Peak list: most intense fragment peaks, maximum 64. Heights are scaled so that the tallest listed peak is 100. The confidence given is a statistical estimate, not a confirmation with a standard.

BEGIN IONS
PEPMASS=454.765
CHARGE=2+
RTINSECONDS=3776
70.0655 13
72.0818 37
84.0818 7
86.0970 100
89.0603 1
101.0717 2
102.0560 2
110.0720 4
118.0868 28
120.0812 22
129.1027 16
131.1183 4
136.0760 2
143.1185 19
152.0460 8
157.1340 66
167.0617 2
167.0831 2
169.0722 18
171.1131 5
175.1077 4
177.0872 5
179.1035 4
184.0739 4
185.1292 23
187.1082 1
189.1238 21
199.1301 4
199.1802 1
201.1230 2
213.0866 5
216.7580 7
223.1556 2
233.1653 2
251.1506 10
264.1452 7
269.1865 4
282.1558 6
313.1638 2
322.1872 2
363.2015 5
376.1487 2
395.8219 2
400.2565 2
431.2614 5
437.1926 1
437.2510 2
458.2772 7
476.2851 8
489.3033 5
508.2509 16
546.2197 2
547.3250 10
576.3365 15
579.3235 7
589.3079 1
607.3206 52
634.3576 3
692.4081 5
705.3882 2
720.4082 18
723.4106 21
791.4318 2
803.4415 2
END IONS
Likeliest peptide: HLAGEVLAV
Conf.: confident
Formula: C41H69N11O12; Share of listed intensity explained: 60%; Cleavages seen: 6 of 8; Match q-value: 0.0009; Protein: UPF0739 protein C1orf74 (C1orf74, Q96LT6); Residues: 38-46; Protein's organism: Homo sapiens; Stretches of unproven order: H1-L2, G4-E5
Peak labels: 72.0818 imm(V), 86.0970 imm(L/I), 102.0560 imm(E), 110.0720 imm(H), 118.0868 y1, 157.1340 int. LA-CO, 171.1131 y2-H2O, 185.1292 int. LA, 189.1238 y2, 223.1556 a2, 251.1506 b2, 322.1872 b3, 508.2509 b5, 579.3235 a6, 589.3079 b6-H2O, 607.3206 b6, 692.4081 a7, 720.4082 b7, 791.4318 b8

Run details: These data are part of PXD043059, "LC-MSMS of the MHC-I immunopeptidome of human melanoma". Sample source (organism): Homo sapiens. The peptides were analyzed without enzymatic digestion. What were the spectra measured on? orbitrap.